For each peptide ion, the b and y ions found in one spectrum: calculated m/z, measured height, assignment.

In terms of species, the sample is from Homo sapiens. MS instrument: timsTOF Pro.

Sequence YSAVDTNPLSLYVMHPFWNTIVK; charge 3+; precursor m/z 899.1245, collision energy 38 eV
<peaks>
251.103;43 b2
322.140;74 b3
421.208;57 b4
460.313;47 y4
536.235;47 b5
571.311;88 y9²⁺
574.356;57 y5
636.832;57 y10²⁺
637.283;12 b6
751.326;31 b7
760.435;36 y6
767.897;57 y12²⁺
824.439;34 y13²⁺
846.409;54 b15²⁺
867.955;76 y14²⁺
907.504;62 y7
924.497;34 y15²⁺
961.463;60 b9
973.024;76 y16²⁺
1004.556;52 y8
1030.045;77 y17²⁺
1061.509;22 b18²⁺
1080.569;58 y18²⁺
1138.083;100 y19²⁺
1141.615;6 y9
1187.617;40 y20²⁺
1223.135;53 y21²⁺
1266.651;58 y22²⁺
1272.656;36 y10
1275.130;61 b22²⁺
1371.724;29 y11
1534.787;69 y12
</peaks>

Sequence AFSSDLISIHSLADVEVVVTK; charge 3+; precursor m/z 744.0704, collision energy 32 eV
<peaks>
508.204;42 b5
621.288;21 b6
648.862;48 y12²⁺
674.408;4 y6
748.920;36 y14²⁺
805.462;55 y15²⁺
888.504;19 y8
919.517;21 y17²⁺
959.541;26 y9
963.033;32 y18²⁺
1006.549;100 y19²⁺
1080.083;82 y20²⁺
</peaks>

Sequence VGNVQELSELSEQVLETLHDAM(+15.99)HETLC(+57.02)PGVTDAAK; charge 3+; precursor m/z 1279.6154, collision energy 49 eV
<peaks>
404.214;100 y4
505.262;61 y5
631.308;74 y12²⁺
740.394;41 b7
758.404;37 y8
934.917;85 y17²⁺
991.459;40 y18²⁺
1041.983;72 y19²⁺
1069.552;50 b10
1132.567;39 y11
1163.046;87 y21²⁺
1285.627;83 b12
1384.647;7 y25²⁺
</peaks>

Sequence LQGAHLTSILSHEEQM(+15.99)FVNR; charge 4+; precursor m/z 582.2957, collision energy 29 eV
<peaks>
535.299;37 y4
603.272;43 y9²⁺
620.352;47 b6
646.788;100 y10²⁺
694.370;39 b13²⁺
721.399;45 b7
910.454;21 y15²⁺
939.435;9 y7
</peaks>

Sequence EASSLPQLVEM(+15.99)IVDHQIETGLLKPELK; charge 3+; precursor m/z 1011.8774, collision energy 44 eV
<peaks>
288.119;90 b3
486.292;57 y4
488.235;67 b5
753.438;80 y13²⁺
925.499;34 b9
998.624;20 y9
1055.067;100 y18²⁺
1104.601;96 y19²⁺
1161.143;45 y20²⁺
1273.699;76 y22²⁺
1274.670;69 b23²⁺
1330.241;46 y23²⁺
</peaks>

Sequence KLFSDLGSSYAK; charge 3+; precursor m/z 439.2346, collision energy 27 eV
<peaks>
242.186;71 b2
381.213;50 y3
389.255;100 b3
464.225;48 y9²⁺
468.245;69 y4
476.287;60 b4
555.277;91 y5
591.314;58 b5
612.299;32 y6
725.383;90 y7
761.419;42 b7
</peaks>

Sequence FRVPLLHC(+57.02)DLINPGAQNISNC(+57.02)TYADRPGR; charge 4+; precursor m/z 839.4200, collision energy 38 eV
<peaks>
304.177;49 b2
432.266;73 b7²⁺
485.294;65 y4
512.281;100 b8²⁺
569.795;69 b9²⁺
613.382;47 b5
626.337;80 b10²⁺
648.791;68 y11²⁺
682.879;66 b11²⁺
705.333;73 y12²⁺
726.466;63 b6
739.900;88 b12²⁺
762.355;44 y13²⁺
826.384;47 y14²⁺
834.422;68 y7
861.902;70 y15²⁺
863.525;13 b7
890.413;47 y16²⁺
916.485;34 b16²⁺
938.940;84 y17²⁺
995.961;66 y18²⁺
1052.503;30 y19²⁺
1138.583;28 b9
1166.559;47 y21²⁺
1251.667;36 b10
</peaks>

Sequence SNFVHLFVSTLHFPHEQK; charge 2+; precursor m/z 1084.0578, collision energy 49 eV
<peaks>
541.273;46 y4
585.278;100 b5
638.326;39 y5
785.394;71 y6
845.430;10 b7
922.453;33 y7
944.499;38 b8
1031.531;14 b9
1582.838;75 y13
</peaks>

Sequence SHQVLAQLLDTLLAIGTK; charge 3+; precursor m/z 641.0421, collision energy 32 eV
<peaks>
225.098;9 b2
353.157;61 b3
382.706;61 b7²⁺
452.225;34 b4
489.303;36 y5
495.790;27 b9²⁺
565.309;38 b5
602.387;38 y6
603.828;39 b11²⁺
660.370;41 b12²⁺
715.471;35 y7
764.405;27 b7
816.519;6 y8
877.489;23 b8
931.546;22 y9
1044.630;100 y10
1157.714;33 y11
</peaks>

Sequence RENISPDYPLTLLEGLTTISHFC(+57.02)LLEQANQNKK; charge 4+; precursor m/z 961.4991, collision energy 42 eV
<peaks>
406.698;57 b7²⁺
480.249;57 y8²⁺
488.230;71 b8²⁺
517.309;82 y4
536.757;70 b9²⁺
600.310;52 b5
631.352;24 y5
643.822;100 b11²⁺
700.364;28 b12²⁺
702.389;36 y6
756.906;70 b13²⁺
812.390;24 b7
815.412;66 y13²⁺
830.448;99 y7
915.470;52 y15²⁺
957.004;94 b17²⁺
959.490;43 y8
975.453;71 b8
1016.518;68 y17²⁺
1072.575;50 y9
1073.060;60 y18²⁺
1101.570;64 y19²⁺
1166.092;36 y20²⁺
1185.590;45 b10
1222.634;52 y21²⁺
1249.650;17 b22²⁺
1279.176;62 y22²⁺
1286.638;30 b11
1329.700;73 y23²⁺
1698.870;24 b15
</peaks>

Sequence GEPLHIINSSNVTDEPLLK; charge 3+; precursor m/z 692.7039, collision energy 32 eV
<peaks>
260.197;37 y2
408.229;52 y7²⁺
470.334;49 y4
534.267;57 b5
599.376;43 y5
631.330;76 b12²⁺
647.351;33 b6
681.854;100 b13²⁺
714.403;52 y6
760.435;65 b7
815.451;92 y7
874.478;44 b8
914.519;54 y8
961.510;34 b9
1028.562;13 y9
1048.542;11 b10
1115.594;15 y10
1162.585;21 b11
</peaks>

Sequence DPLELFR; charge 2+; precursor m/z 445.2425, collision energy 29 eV
<peaks>
322.187;38 y2
326.171;25 b3
435.271;42 y3
455.214;23 b4
564.314;100 y4
677.398;54 y5
774.451;41 y6
</peaks>

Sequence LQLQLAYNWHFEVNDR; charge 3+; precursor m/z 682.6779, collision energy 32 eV
<peaks>
242.150;100 b2
355.234;27 b3
404.189;32 y3
483.293;35 b4
596.377;27 b5
608.778;86 y9²⁺
632.300;36 y5
690.310;49 y10²⁺
725.829;30 y11²⁺
779.368;67 y6
782.371;55 y12²⁺
846.400;81 y13²⁺
878.944;33 b14²⁺
902.942;45 y14²⁺
916.427;14 y7
944.520;21 b8
966.971;38 y15²⁺
1102.506;12 y8
</peaks>

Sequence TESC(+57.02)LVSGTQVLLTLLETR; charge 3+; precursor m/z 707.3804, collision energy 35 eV
<peaks>
405.209;78 y3
518.293;64 y4
529.334;21 y9²⁺
591.244;34 b5
631.377;48 y5
690.313;93 b6
732.425;50 y6
777.345;36 b7
834.366;60 b8
845.509;100 y7
935.414;78 b9
958.593;52 y8
1057.662;28 y9
1063.472;60 b10
1162.541;37 b11
1185.720;8 y10
</peaks>